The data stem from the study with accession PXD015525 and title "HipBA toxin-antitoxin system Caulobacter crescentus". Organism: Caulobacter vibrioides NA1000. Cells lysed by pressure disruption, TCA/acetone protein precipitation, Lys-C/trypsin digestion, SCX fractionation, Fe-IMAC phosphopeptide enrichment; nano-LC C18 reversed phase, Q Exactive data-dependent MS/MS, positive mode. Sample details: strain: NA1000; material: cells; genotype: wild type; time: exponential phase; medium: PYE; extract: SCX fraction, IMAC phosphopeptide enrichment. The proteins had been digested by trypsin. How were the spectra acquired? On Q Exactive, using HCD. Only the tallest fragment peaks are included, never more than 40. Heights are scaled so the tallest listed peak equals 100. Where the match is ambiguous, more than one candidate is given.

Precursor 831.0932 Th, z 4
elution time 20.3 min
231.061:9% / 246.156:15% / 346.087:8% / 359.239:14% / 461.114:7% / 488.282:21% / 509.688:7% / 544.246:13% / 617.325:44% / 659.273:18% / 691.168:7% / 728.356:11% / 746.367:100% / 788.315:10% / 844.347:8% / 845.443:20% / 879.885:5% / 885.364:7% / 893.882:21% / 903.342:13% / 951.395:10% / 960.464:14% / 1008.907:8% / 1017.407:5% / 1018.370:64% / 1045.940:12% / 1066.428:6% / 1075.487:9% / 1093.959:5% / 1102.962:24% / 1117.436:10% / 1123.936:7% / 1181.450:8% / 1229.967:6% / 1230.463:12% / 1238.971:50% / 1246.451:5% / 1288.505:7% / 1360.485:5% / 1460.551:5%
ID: RASGGDDEDDVNGGDRAVDDDDDDVEEELAR [very high]
Modifications: none; Calculated mass: 3320.3421 Da; Intensity explained: 96%; Bonds covered: 22 of 30; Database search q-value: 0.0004; From protein: Ribonuclease E (rne, A0A0H3CAR6); Location: 106-136; Measured neutral mass: 3320.344 Da; Residues the ladder does not order: R1-D6, G14-D15, R16-A17, A30-R31
Ions assigned:
m/z 231.061: int DD
m/z 246.156: y2
m/z 346.087: int DDD
m/z 359.239: y3
m/z 461.114: int DDDD
m/z 488.282: y4
m/z 509.688: b10++
m/z 544.246: b6
m/z 617.325: y5
m/z 659.273: b7
m/z 728.356: y6-H2O
m/z 746.367: y6
m/z 788.315: b8
m/z 844.347: b17++
m/z 845.443: y7
m/z 885.364: b18-NH3++
m/z 893.882: b18++
m/z 903.342: b9
m/z 951.395: b19++
m/z 960.464: y8
m/z 1008.907: b20++
m/z 1018.370: b10
m/z 1045.940: y19++
m/z 1066.428: b21++
m/z 1075.487: y9
m/z 1093.959: y20-H2O++
m/z 1102.962: y20++
m/z 1117.436: b11
m/z 1123.936: b22++
m/z 1181.450: b23++
m/z 1229.967: b24-H2O++
m/z 1230.463: b24-H2O++ isotope
m/z 1238.971: b24++
m/z 1288.505: b13
m/z 1460.551: b15